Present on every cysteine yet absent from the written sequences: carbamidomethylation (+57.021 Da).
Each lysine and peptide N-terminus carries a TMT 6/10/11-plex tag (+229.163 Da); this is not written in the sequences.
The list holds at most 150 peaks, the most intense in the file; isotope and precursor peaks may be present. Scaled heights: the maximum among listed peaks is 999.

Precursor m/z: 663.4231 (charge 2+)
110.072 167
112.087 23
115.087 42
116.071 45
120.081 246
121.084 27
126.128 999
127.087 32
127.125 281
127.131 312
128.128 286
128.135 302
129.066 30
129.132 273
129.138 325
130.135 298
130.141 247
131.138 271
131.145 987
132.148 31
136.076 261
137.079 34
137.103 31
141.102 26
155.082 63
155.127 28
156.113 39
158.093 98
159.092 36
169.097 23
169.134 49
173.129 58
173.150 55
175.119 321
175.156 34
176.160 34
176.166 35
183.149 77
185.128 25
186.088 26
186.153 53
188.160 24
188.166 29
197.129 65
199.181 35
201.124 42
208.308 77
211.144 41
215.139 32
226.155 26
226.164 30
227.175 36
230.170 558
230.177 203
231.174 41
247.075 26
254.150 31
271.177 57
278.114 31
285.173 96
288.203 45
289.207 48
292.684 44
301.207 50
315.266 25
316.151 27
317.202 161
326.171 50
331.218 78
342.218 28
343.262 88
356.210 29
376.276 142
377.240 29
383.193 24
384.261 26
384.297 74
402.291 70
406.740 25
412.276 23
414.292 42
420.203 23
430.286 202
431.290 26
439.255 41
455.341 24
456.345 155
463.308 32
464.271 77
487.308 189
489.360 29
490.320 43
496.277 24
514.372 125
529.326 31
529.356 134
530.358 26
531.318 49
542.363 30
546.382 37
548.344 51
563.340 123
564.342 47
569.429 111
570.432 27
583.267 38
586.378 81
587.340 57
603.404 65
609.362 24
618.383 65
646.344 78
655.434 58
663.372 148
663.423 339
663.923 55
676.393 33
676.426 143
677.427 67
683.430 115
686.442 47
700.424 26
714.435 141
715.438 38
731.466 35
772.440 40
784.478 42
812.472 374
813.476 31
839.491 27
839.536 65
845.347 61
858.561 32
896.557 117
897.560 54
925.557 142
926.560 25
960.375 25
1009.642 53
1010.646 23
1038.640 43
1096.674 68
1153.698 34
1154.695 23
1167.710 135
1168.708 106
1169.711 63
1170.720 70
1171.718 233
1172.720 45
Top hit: SLGPVELLLR
Conf.: 99%
Modified residues: only the fixed ones
Elemental formula: C58[13C]4H109N14[15N]O16
Monoisotopic mass: 1324.8281 Da
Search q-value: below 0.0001
Species: Homo sapiens
Measured neutral mass: 1324.832 Da
Order taken from the database: P4-V5
Peak labels: 112.09 (Imm-R-NH3) | 126.13 (reporter ion) | 127.13 (reporter ion) | 127.13 (reporter ion) | 128.13 (reporter ion) | 128.14 (reporter ion) | 129.13 (reporter ion) | 129.14 (reporter ion) | 130.14 (reporter ion) | 130.14 (reporter ion) | 131.14 (reporter ion) | 131.15 (reporter ion) | 132.15 (reporter ion M+1) | 158.09 (y1-NH3) | 175.12 (y1) | 230.17 (cleaved tag) | 231.17 (cleaved tag M+1) | 254.15 (internal GPV) | 271.18 (y2-NH3) | 288.20 (y2) | 289.21 (a1) | 317.20 (b1) | 326.17 (internal PVE) | 383.19 (internal GPVE) | 384.26 (y3-NH3) | 402.29 (a2) | 412.28 (b2-H2O) | 430.29 (b2) | 431.29 (b2 M+1) | 439.26 (internal PVEL) | 487.31 (b3) | 514.37 (y4) | 655.43 (a5) | 663.42 (parent(2+)) | 663.92 (parent(2+) M+1) | 683.43 (b5) | 784.48 (a6) | 812.47 (b6) | 813.48 (b6 M+1) | 839.54 (y7) | 896.56 (y8) | 897.56 (a7) | 925.56 (b7) | 926.56 (b7 M+1) | 1009.64 (y9) | 1010.65 (a8) | 1038.64 (b8)

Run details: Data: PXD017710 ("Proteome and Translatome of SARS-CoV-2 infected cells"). organism=Homo sapiens. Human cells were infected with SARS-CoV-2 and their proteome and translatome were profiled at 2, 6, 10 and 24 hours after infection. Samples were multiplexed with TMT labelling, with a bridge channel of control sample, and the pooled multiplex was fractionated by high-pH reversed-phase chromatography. Experimental condition: run type: fraction series; material: cells; fraction: 7. Protease for the digest: trypsin. Acquisition: HCD on Q Exactive HF.